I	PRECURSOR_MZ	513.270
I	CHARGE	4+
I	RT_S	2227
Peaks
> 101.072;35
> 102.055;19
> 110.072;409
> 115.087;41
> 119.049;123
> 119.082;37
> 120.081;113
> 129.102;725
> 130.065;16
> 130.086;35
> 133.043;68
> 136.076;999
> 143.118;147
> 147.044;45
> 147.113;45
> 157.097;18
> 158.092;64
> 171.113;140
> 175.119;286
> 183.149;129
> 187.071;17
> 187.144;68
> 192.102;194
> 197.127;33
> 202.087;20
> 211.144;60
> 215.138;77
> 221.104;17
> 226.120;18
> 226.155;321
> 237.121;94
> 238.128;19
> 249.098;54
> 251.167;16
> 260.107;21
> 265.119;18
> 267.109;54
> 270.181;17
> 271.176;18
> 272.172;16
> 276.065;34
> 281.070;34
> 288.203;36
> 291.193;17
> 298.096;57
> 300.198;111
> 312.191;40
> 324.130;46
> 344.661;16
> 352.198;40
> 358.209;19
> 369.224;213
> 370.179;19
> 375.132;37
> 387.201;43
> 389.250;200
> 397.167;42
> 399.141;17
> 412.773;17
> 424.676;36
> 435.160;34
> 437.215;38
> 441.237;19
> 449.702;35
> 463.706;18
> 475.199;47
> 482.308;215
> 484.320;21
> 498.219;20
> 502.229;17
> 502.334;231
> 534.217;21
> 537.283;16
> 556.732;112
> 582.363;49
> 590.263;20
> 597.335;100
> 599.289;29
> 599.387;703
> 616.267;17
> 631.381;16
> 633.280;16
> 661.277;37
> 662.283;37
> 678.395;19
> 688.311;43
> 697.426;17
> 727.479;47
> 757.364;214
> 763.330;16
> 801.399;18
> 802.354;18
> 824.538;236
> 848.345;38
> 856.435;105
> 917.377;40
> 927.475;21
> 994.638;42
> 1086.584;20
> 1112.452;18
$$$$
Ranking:
1. YTC[Carbamidomethyl]HVQHEGLPKPLTLR picked at isotope +1: moderate, 80%
2. YTC[Carbamidomethyl]HVQ[Deamidated]HEGLPKPLTLR: very low, 10%
Deamidation and a 13C precursor both add about 1 Da.
Annotated peaks for the leading candidate: 101.072 Imm-Q, 102.055 Imm-E, 110.072 Imm-H, 133.043 Imm-C(cam), 136.076 Imm-Y, 143.118 internal GL-CO, 158.092 y1-NH3, 171.113 internal GL, 175.119 y1, 183.149 internal LP-CO, 187.071 internal EG, 187.144 internal LT-CO, 197.127 internal LT-H2O, 211.144 internal LP, 215.138 internal LT, 226.155 internal PK, 237.121 a2, 249.098 internal HE-H2O, 265.119 b2, 267.109 internal HE, 271.176 y2-NH3, 288.203 y2, 291.193 y5-H2O 2+, 298.096 internal C[Carbamidomethyl]H, 300.198 y5 2+, 312.191 internal PLT, 324.130 internal HEG, 389.250 y3, 397.167 internal C[Carbamidomethyl]HV, 412.773 y7 2+, 437.215 internal HEGL, 463.706 b7 2+, 484.320 y4-H2O, 502.334 y4, 556.732 b9 2+, 582.363 y5-NH3, 599.387 y5, 633.280 a5, 661.277 b5, 662.283 b5 isotope, 727.479 y6, 824.538 y7, 994.638 y9, 1112.452 b9

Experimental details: Origin (species): Homo sapiens. The sample: strain: HUVEC (primary human umbilical vein endothelial cells); material: endothelial cells; treatment: interleukin 1-beta; extract: cytoplasmic fraction; method: Q Exactive, data-dependent acquisition, label-free. Proteolysis was carried out with trypsin. Fragmentation was carried out by HCD.